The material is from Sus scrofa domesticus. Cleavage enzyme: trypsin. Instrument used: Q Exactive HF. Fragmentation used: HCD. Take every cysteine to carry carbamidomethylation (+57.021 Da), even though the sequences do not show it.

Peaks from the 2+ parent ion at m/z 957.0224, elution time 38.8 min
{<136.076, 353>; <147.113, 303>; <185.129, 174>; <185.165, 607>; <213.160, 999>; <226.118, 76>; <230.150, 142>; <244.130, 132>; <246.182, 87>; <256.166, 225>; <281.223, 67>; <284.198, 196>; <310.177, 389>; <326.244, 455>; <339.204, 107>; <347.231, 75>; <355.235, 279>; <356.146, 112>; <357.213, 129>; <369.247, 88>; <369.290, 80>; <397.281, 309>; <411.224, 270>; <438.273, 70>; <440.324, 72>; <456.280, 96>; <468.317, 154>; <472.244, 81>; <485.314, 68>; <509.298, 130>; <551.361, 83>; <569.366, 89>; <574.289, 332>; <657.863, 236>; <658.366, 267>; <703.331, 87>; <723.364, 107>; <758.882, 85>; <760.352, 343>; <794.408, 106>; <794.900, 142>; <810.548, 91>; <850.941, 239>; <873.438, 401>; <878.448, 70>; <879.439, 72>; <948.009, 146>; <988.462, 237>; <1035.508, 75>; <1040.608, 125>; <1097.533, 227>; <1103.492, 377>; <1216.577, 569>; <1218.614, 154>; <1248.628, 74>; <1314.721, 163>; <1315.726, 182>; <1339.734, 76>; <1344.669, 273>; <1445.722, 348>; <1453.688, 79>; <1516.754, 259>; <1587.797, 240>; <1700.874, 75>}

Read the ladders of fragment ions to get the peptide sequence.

The uncharged mass of the precursor at m/z 957.0224 (2+) is 1912.030 Da.

From the C-terminus, the y series, with water plus one proton (19.018) as its origin:
y1 147.113: +128.095 = K
y2 310.177: +163.064 = Y
y3 411.224: +101.047 = T
y4 574.289: +163.065 = Y
y5 703.331: +129.042 = E
y6 760.352: +57.021 = G
y7 873.438: +113.086 = L/I
y8 988.462: +115.024 = D
y9 1103.492: +115.030 = D
y10 1216.577: +113.085 = L/I
y11 1344.669: +128.092 = K
y12 1445.722: +101.053 = T
y13 1516.754: +71.032 = A
y14 1587.797: +71.043 = A
y15 1700.874: +113.077 = L/I
From: last y ion; to: whole peptide (MH+); difference: 212.16 = tentatively L/I + V, order unknown

The b series is read from the N-terminus and starts from a proton (1.007):
b2 213.160: +212.153 = tentatively L/I + V, order unknown
b3 326.244: +113.084 = L/I
b4 397.281: +71.037 = A
b5 468.317: +71.036 = A
b6 569.366: +101.049 = T
b8 810.548: +241.182 = tentatively K + L/I, order unknown
b10 1040.608: +230.060 = a gap consistent with D + D

That gives {212.153}LAATKLDDLGEYTYK; these steps do not settle the rest. L = Leu or Ile.

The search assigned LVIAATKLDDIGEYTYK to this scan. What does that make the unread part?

The gap of 212.153 is LV, calculated 212.152.
Its calculated mass is 1912.019 Da, and the precursor gives 1912.030.

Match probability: 99%
Ion assignments: imm. Y at 136.076; y1 at 147.113; int IA at 185.129; a2 at 185.165; b2 at 213.160; int AAT-H2O at 226.118; int TK at 230.150; int AAT at 244.130; int IAA at 256.166; int VIA at 284.198; y2 at 310.177; b3 at 326.244; int VIAA at 355.235; int KLD at 357.213; b4 at 397.281; y3 at 411.224; a5 at 440.324; b5 at 468.317; int KLDD at 472.244; b6-H2O at 551.361; b6 at 569.366; y4 at 574.289; y5 at 703.331; y12 2+ at 723.364; y13 2+ at 758.882; y6 at 760.352; y14 2+ at 794.408; b8 at 810.548; y15 2+ at 850.941; y7 at 873.438; precursor-H2O 2+ at 948.009; y8 at 988.462; b10 at 1040.608; y9 at 1103.492; y10 at 1216.577; y11 at 1344.669; y12 at 1445.722; y13 at 1516.754; y14 at 1587.797; y15 at 1700.874